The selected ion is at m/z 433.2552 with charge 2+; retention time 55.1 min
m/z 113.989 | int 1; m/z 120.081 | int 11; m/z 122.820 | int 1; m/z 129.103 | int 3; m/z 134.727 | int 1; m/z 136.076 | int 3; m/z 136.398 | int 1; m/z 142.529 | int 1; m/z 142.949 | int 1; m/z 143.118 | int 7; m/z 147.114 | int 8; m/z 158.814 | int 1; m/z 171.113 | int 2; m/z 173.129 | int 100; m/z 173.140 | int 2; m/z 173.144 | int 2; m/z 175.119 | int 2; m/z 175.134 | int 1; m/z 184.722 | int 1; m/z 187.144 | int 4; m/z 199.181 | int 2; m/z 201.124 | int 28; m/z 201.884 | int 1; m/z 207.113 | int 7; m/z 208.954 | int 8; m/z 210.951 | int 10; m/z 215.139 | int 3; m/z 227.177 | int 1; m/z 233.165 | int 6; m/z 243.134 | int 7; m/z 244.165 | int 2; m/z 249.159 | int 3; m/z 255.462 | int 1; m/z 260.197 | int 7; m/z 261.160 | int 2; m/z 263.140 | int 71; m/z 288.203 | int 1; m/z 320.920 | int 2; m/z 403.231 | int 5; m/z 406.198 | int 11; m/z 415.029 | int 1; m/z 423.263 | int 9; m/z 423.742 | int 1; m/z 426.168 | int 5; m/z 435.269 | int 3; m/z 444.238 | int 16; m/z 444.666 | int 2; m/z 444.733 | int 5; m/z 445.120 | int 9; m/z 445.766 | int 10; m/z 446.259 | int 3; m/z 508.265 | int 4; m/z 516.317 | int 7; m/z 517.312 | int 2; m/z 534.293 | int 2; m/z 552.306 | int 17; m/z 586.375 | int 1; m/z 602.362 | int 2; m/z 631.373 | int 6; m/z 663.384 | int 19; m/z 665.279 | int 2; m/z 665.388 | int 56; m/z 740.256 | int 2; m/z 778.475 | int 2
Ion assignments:
ion	m/z
y1	147.114
y2	260.197
y3	423.263
y4	552.306
y5	665.388
y6	778.475
b2	201.124
y1-H2O	129.103
y4-H2O	534.293
a2	173.129
internal-LI-CO	199.181
internal-IE-CO	215.139
internal-LI	227.177
internal-IE	243.134
internal-IEY	406.198
Imm-Y	136.076
Peptide: SLIEYIK
Confidence: 99%
Not ruled out: none
PTMs: none
Calculated monoisotopic mass: 864.4957 Da
Precursor mass error: +0.2 ppm
Explained intensity: 50%
From protein: Carboxypeptidase M (CPM, P14384)
Cleavage: one end was not made by the enzyme
Residues the ladder does not order: none

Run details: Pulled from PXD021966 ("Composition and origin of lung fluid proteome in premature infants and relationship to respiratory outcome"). The sample was taken from Homo sapiens. Conditions of this sample: material: tracheal aspirate; clinical group: intubated premature infant with lung injury. Digested with trypsin. The instrument was Q Exactive, and the fragmentation method was HCD.